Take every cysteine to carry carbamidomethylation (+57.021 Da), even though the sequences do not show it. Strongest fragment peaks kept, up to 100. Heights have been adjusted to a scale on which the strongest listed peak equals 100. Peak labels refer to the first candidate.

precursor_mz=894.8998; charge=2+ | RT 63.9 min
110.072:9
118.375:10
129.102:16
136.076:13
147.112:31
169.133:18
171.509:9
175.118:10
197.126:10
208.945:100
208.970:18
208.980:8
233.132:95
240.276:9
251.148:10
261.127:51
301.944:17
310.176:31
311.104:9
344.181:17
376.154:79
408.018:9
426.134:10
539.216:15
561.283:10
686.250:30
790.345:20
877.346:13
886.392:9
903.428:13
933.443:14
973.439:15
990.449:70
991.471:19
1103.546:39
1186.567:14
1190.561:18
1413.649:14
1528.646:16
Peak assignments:
147.112,y1+ +K
310.176,y2+ +Y
561.283,y4+ +NH
790.345,y6+ +ND
903.428,y7+ +I
990.449,y8+ +S
1103.546,y9+ +I
1413.649,y11+ +YM[+15.9949]
261.127,b2+ +M[+15.9949]I
376.154,b3+ +D
539.216,b4+ +Y
686.250,b5+ +M[+15.9949]
129.102,y1-H2O+
973.439,y8-NH3+
197.126,b2-CH4SO+
233.132,a2+
886.392,precursor-NH3++
311.104,internal YM[+15.9949]
426.134,internal DYM[+15.9949]
110.072,H immonium
136.076,Y immonium
Leading candidate: M[+15.9949]IDYM[+15.9949]ISINDNHYK [0.99]
Precursor error: -0.5 ppm
Explained intensity: 64%
Bonds covered: 10 of 13
Measured neutral mass: 1787.785 Da

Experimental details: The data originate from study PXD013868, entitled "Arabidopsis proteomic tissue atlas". The material is from Arabidopsis thaliana. Sample conditions: strain: Columbia-0; genotype: wild type. Digestion: trypsin. Spectra were recorded on Q Exactive HF using HCD fragmentation.